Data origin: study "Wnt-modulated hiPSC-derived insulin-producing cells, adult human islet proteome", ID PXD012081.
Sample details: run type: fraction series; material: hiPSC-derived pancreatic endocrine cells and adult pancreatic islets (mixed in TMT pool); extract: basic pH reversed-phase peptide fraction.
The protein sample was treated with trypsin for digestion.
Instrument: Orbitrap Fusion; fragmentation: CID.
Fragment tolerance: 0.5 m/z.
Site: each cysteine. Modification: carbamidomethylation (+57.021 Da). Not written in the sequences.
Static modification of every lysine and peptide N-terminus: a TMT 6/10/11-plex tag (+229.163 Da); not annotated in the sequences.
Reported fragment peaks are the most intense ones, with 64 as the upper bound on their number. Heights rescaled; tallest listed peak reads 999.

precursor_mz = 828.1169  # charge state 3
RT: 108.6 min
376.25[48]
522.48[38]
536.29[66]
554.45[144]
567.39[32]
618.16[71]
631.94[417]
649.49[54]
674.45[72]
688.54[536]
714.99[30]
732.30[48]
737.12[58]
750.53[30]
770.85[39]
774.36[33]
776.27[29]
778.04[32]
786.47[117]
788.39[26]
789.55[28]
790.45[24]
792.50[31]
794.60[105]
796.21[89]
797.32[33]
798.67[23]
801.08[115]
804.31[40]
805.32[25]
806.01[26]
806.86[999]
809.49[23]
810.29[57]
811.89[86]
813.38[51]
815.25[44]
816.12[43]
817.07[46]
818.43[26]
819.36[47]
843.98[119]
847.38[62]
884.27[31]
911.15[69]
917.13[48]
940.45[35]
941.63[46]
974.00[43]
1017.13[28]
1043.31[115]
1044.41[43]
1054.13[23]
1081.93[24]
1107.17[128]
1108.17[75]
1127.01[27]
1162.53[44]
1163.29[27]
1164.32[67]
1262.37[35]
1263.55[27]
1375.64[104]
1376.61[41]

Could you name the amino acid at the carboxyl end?
Lysine (K).

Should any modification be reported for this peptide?
Yes, list oxidation on M11.

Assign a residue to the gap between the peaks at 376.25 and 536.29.
A residue mass of 160.03, that of cysteine (C) with carbamidomethylation, matches the observed gap of 160.04.

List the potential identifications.
YKYGYEIPVDM(+15.99)LCK
Confidence: confident
Next best: none close

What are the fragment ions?
376.25 y(1) | 536.29 y(2) | 554.45 y(7)++ | 631.94 b(6)++ | 688.54 b(7)++ | 732.30 b(2)-H2O | 750.53 b(2) | 786.47 b(9)++ | 796.21 y(4) | 797.32 y(4) iso1 | 843.98 b(10)++ | 974.00 b(12)++ | 1054.13 b(13)++ | 1107.17 y(7) | 1108.17 y(7) iso1 | 1375.64 b(7) | 1376.61 b(7) iso1

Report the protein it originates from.
Proteasome subunit alpha type-6 (PSMA6, P60900), residues 103 to 116.